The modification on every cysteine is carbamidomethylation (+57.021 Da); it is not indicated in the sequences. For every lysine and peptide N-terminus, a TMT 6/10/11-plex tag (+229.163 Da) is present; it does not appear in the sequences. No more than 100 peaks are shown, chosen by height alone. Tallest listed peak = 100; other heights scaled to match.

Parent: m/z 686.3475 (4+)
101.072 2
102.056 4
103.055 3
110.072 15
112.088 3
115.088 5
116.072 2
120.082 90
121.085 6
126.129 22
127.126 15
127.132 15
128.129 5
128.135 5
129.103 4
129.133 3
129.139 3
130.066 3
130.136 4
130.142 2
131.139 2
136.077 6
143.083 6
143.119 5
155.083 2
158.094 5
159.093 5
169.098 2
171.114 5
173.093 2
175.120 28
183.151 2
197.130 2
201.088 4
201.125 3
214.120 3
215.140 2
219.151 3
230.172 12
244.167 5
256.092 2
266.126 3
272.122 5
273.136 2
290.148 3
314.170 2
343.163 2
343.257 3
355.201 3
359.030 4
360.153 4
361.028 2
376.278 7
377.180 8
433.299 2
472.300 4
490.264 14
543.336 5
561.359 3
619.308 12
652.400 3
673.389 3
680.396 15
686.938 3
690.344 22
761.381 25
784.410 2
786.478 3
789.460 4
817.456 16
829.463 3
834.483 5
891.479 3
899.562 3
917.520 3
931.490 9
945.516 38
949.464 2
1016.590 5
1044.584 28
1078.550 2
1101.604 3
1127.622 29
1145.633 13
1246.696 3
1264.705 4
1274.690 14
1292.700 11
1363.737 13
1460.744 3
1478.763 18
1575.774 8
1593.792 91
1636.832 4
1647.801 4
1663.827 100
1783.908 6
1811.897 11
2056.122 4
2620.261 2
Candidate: LEAHHQVTFADDAFVAAAELSDR (99%)
PTMs: only the fixed ones
Formula: C118[13C]4H185N32[15N]O39
Monoisotopic mass: 2741.3612 Da
Mass error: -0.1 ppm
Share of listed intensity explained: 77%
Cleavages seen: 21 of 22
Species: Cupriavidus necator
Measured neutral mass: 2741.361 Da
Order not fixed by the main ion series: V15-A16
Peaks accounted for: 175.120 -> y1, 290.148 -> y2, 377.180 -> y3, 490.264 -> y4, 619.308 -> y5, 690.344 -> y6, 761.381 -> y7, 931.490 -> y9, 1078.550 -> y10, 343.257 -> b1, 472.300 -> b2, 543.336 -> b3, 680.396 -> b4, 817.456 -> b5, 945.516 -> b6, 1044.584 -> b7, 1145.633 -> b8, 1292.700 -> b9, 1363.737 -> b10, 1478.763 -> b11, 1593.792 -> b12, 1811.897 -> b14, 158.094 -> y1-NH3, 360.153 -> y3-NH3, 1127.622 -> b8-H2O, 1274.690 -> b9-H2O, 1460.744 -> b11-H2O, 1575.774 -> b12-H2O, 1647.801 -> b13-NH3, 652.400 -> a4, 789.460 -> a5, 917.520 -> a6, 1016.590 -> a7, 1264.705 -> a9, 1783.908 -> a14, 115.088 -> int(AA-CO), 143.083 -> int(AA), 143.119 -> int(VA-CO), 171.114 -> int(VA), 173.093 -> int(EA-CO), 201.088 -> int(EA), 201.125 -> int(VT), 214.120 -> int(AAA), 266.126 -> int(HQ), 314.170 -> int(AEL), 343.163 -> int(AAAE), 101.072 -> immonium Q, 102.056 -> immonium E, 110.072 -> immonium H, 112.088 -> immonium R-NH3, 120.082 -> immonium F, 230.172 -> whole tag, 126.129 -> reporter ion, 127.126 -> reporter ion, 127.132 -> reporter ion, 128.129 -> reporter ion, 128.135 -> reporter ion, 129.133 -> reporter ion, 129.139 -> reporter ion, 130.136 -> reporter ion, 130.142 -> reporter ion, 131.139 -> reporter ion, 121.085 -> immonium F isotope

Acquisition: Source species: Cupriavidus necator H16. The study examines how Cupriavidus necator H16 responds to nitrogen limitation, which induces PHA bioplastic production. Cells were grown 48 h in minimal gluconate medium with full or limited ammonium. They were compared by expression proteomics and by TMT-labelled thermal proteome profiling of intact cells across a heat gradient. Cleaved with trypsin. The mass spectrometer was Q Exactive. Fragment peaks have been charge-reduced to 1+ wherever their charge could be determined.